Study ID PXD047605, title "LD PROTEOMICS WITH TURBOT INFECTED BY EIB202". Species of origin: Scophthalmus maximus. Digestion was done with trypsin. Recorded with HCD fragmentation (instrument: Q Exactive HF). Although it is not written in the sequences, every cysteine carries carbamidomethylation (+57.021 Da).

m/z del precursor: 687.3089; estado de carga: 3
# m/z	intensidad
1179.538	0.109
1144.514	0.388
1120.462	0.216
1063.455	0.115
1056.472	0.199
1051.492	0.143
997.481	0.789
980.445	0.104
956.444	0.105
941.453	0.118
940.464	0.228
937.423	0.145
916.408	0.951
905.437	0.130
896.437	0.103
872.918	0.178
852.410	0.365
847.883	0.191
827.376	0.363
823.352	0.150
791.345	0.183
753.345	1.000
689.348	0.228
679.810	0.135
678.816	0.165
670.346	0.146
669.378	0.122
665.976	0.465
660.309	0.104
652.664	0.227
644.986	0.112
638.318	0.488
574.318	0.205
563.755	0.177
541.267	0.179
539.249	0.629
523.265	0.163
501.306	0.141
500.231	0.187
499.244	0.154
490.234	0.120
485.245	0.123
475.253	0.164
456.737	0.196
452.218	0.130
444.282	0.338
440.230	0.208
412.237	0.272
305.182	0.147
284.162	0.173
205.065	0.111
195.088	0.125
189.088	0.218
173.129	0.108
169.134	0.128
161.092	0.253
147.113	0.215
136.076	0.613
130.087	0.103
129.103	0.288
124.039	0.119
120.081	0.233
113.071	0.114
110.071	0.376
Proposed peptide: TSILHDCLGM(ox)YDVSM(ox)SAK
Conf.: 99%
Other candidates: none found
Chemical formula: C85H138N22O31S3; Calculated monoisotopic mass: 2058.9060 Da; Backbone bonds with an ion: 11 of 17; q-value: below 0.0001; Neutral mass: 2058.905 Da; Order not fixed by the main ion series: T1-S2, I3-C7, S16-A17
Labelled peaks:
immonium H 110.071
y1-H2O 129.103
y1-NH3 130.087
immonium Y 136.076
y1 147.113
a2 161.092
b2 189.088
int. GM(ox) 205.065
b3-H2O 284.162
y3 305.182
y4 452.218
y5-CH4SO 475.253
b9-H2O^2+ 490.234
b9^2+ 499.244
y5 539.249
b10-H2O^2+ 563.755
y6-CH4SO 574.318
y6 638.318
p-CH4SO^3+ 665.976
y7-CH4SO 689.348
y7 753.345
b7 827.376
y8-CH4SO 852.410
y8 916.408
b8 940.464
b9 997.481
y10-CH4SO 1056.472
y9 1063.455
y10 1120.462
b10 1144.514